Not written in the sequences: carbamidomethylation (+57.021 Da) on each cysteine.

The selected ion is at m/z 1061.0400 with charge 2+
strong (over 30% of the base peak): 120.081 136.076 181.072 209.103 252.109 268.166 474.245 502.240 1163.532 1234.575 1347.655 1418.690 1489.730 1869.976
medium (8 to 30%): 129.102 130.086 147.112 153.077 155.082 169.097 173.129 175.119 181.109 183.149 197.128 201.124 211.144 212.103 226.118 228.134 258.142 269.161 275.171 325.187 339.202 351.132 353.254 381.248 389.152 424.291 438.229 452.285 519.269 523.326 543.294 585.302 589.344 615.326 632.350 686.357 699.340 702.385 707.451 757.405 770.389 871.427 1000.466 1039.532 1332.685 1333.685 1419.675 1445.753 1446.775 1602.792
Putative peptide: (+43.01)-HAPGLIAALAYETANFYQK - 99%
Modified residues: carbamylation on the N-terminus
Molecular formula: C98H145N25O28
Share of listed intensity explained: 61%
Cleavages seen: 16 of 18
Protein match: BRO1 domain-containing protein BROX (BROX, Q5VW32)
Organism: Homo sapiens
Observed mass: 2120.065 Da
Peak annotations: 252.109 [b2], 181.072 [b1], 1869.976 [y17], 1489.730 [y13], 1234.575 [y10], 120.081 [imm(F)], 136.076 [imm(Y)], 1418.690 [y12], 1347.655 [y11], 1163.532 [y9], 268.166 [int PGL], 871.427 [y7], 523.326 [int PGLIAA], 153.077 [a1], 129.102 [y1-H2O], 585.302 [y4], 699.340 [y5], 438.229 [y3], 1000.466 [y8], 770.389 [y6], 147.112 [y1], 226.118 [int APG], 519.269 [b5], 258.142 [y2-NH3], 275.171 [y2], 130.086 [y1-NH3], 339.202 [int APGL], 155.082 [int PG], 1333.685 [b13-H2O], 452.285 [int PGLIA], 381.248 [int PGLI], 632.350 [b6], 169.097 [int AP]

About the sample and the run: Taxon: Homo sapiens. The sample: run type: fraction series; strain: HEK293; material: cells; dose: 250 µg peptide; fraction: 04. The sample was digested using trypsin. The method of fragmentation was HCD.